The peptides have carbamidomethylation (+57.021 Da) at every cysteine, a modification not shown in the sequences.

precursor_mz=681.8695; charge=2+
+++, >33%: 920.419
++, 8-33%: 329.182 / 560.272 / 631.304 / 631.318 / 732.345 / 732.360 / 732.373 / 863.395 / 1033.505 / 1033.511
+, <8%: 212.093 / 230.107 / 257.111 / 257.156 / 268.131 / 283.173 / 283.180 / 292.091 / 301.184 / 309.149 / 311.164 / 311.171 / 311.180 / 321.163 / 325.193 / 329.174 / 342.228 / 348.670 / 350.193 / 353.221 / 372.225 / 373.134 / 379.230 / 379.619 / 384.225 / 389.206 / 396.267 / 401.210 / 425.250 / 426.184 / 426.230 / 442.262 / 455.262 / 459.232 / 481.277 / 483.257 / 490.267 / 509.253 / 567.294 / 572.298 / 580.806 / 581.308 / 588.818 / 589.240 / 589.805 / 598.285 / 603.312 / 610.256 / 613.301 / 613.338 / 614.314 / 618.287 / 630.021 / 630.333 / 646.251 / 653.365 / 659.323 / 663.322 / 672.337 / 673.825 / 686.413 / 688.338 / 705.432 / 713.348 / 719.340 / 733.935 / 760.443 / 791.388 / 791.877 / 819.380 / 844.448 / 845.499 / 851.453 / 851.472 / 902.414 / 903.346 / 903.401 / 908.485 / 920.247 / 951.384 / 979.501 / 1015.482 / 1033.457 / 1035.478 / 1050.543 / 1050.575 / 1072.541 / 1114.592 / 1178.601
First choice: ALQAAGM(ox)TITTIR
How sure: very likely, 90%
Modified residues: oxidation on M7 | Formula: C57H103N17O19S | Calculated monoisotopic mass: 1361.7337 Da | Bonds covered: 6 of 12 | Protein: Small ribosomal subunit protein uS11 (rpsK, Q9A8T0) | Species: Caulobacter vibrioides | Residues the ladder does not order: A1-L2, T8-R13
Identified fragments:
y3-NH3+ 372.225
b4+ 384.225
y7++ 426.230
b5+ 455.262
y9++ 490.267
y11-H2O++ 580.806
y11-NH3++ 581.308
y11++ 589.805
b7+ 659.323
y6-H2O+ 686.413
y7+ 851.472
y8+ 908.485
y10+ 1050.575
y11+ 1178.601

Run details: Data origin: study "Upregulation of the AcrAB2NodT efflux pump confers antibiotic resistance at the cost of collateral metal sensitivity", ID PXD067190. Source organism: Caulobacter vibrioides. The study asks what physiological cost comes from constitutive upregulation of the AcrAB2NodT efflux pump in a Caulobacter vibrioides tipR deletion mutant, which is sensitive to copper and other transition metals. Whole-cell proteomes of exponential-phase cultures, treated with copper for one hour, were analysed by LC-MS/MS. The digest was prepared with trypsin. What were the spectra measured on? timsTOF Pro.